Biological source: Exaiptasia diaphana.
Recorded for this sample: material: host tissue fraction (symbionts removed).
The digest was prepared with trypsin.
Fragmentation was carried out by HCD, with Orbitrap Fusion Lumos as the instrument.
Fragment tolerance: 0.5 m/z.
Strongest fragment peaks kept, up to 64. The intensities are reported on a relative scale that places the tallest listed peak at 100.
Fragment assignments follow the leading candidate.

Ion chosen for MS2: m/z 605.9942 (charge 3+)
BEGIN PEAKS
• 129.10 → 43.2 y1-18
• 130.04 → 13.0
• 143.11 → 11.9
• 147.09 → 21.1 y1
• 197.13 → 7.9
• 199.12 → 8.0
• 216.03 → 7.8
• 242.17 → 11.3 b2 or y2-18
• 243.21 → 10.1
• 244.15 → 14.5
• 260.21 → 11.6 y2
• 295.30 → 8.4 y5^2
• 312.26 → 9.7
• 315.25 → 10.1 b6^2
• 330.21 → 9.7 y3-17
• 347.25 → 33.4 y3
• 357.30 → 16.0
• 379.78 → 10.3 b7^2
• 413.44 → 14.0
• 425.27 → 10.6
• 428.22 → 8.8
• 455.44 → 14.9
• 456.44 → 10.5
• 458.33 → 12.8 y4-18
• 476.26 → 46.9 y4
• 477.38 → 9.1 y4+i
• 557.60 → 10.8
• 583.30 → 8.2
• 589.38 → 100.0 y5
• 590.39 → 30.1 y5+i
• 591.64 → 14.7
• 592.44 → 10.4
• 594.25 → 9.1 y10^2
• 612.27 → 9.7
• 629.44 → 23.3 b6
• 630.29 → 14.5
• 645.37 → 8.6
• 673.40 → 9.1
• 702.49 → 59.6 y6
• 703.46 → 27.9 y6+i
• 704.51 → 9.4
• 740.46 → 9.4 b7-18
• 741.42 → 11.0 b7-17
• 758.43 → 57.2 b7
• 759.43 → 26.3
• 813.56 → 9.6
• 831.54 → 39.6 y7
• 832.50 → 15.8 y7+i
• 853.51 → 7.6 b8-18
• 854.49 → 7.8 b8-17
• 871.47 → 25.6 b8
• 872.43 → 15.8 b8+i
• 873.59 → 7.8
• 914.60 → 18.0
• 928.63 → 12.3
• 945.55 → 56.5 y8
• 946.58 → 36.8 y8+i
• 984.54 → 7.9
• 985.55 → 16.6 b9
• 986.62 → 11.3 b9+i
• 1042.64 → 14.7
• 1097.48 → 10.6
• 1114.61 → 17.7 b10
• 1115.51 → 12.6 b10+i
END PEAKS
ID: LKGTNDELNELLESLK
Confidence in the match: 0.99
Formula: C78H134N20O29; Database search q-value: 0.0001; Observed mass: 1814.961 Da